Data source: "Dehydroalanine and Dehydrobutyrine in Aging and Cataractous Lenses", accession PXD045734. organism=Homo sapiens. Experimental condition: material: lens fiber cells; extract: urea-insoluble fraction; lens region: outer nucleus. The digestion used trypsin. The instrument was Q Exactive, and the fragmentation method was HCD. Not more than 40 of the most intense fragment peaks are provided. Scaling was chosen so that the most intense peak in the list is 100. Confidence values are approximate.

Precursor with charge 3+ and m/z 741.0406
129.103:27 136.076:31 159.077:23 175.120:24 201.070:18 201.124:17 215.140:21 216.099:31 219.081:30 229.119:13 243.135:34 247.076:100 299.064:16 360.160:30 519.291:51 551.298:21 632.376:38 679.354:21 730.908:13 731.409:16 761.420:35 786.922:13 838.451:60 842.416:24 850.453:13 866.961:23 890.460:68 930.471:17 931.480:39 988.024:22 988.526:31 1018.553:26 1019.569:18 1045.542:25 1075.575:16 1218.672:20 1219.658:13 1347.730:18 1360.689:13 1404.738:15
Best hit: MDLE[+57.0215]SQIESLKEELGSLSR 0.65; alternatively MDLESQIE[+57.0215]SLKEELGSLSR 0.05
Measured neutral mass: 2220.100 Da
Peak identities (top candidate): 175.120: y1 +R, 519.291: y5, 632.376: y6 +L, 761.420: y7 +E, 890.460: y8 +E, 1018.553: y9 +K, 1218.672: y11 +SL, 1347.730: y12 +E, 730.908: y13²⁺ +I, 838.451: y15²⁺ +SQ, 931.480: y16²⁺ +E[+57.0215], 988.024: y17²⁺ +L, 1045.542: y18²⁺ +D, 247.076: b2 +MD, 360.160: b3 +L, 219.081: a2, 201.124: int(SL), 215.140: int(IE-CO), 216.099: int(SQ), 229.119: int(DL), 243.135: int(IE), 731.409: y13²⁺+i, 988.526: y17²⁺+i